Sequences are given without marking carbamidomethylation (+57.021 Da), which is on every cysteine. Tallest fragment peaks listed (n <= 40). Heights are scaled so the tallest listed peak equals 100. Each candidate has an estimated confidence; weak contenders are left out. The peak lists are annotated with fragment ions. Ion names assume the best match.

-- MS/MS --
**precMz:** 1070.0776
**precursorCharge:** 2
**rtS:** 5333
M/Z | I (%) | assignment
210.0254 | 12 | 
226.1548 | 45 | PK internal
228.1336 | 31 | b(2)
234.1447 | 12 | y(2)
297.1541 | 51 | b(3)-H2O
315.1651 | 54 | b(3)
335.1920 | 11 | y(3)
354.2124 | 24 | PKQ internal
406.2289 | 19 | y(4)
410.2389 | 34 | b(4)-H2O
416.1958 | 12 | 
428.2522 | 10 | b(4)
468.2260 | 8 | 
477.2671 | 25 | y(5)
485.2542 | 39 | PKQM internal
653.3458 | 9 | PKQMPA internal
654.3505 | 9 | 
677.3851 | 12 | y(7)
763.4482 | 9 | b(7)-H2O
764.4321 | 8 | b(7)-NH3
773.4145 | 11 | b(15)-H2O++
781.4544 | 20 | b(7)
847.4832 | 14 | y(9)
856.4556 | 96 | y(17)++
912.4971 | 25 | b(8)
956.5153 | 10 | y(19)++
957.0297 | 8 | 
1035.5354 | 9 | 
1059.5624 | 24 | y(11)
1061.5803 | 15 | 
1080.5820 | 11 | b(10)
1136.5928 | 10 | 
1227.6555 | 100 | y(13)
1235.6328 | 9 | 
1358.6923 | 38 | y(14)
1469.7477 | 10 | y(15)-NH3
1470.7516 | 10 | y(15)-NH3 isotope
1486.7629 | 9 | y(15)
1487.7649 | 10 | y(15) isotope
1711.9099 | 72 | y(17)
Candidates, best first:
1. VQSIPKQMPAPDVATVAATSK 99%
Chemical formula: C93H159N25O30S
Precursor error: +0.1 ppm
Matched intensity: 90%
Backbone bonds with an ion: 13 of 20
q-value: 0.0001
Residues whose order the peaks leave open: V1-Q2, P5-K6, P9-A10, P11-D12, V13-A14, T15-V16, S20-K21

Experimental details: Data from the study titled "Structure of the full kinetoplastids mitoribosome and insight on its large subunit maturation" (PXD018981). Species listed for the study: Leishmania tarentolae and Trypanosoma cruzi cruzi. The proteins had been digested by trypsin. Mass spectrometer: Q Exactive.